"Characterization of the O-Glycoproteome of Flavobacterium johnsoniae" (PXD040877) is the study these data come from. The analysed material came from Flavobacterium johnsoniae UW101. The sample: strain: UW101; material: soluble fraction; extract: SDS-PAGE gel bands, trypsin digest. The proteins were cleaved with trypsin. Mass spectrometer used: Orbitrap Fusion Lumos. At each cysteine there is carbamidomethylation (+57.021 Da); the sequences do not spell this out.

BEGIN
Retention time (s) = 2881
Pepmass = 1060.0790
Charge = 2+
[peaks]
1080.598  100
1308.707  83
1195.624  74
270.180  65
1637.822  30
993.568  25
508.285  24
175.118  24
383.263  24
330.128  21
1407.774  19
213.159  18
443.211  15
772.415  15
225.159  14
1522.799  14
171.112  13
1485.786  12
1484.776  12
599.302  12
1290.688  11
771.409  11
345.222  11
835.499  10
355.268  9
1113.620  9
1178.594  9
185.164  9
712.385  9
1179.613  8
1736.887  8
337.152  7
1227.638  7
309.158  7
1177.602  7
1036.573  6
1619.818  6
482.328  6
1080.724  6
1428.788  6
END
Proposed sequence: GLVLVDDVLN[Deamidated]SGTTLIYAVR
Est. probability: 99%
Mods: deamidation on N10
Elemental formula: C95H159N23O31
Precursor mass error: -6.5 ppm
Backbone bonds with an ion: 14 of 19
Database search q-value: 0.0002
Organism: Flavobacterium johnsoniae
Observed mass: 2118.143 Da
Fragment matches:
y10 1080.60
y12 1308.71
y11 1195.62
b3 270.18
y15 1637.82
y9 993.57
y4 508.29
y1 175.12
b4 383.26
int(VDD) 330.13
y13 1407.77
int(LV) 213.16
int(LVDD) 443.21
y14 1522.80
b2 171.11
y12-H2O 1290.69
y3 345.22
y7 835.50
a4 355.27
y11-NH3 1178.59
int(LV-CO) 185.16
b7 712.39
y16 1736.89
y15-H2O 1619.82
b5 482.33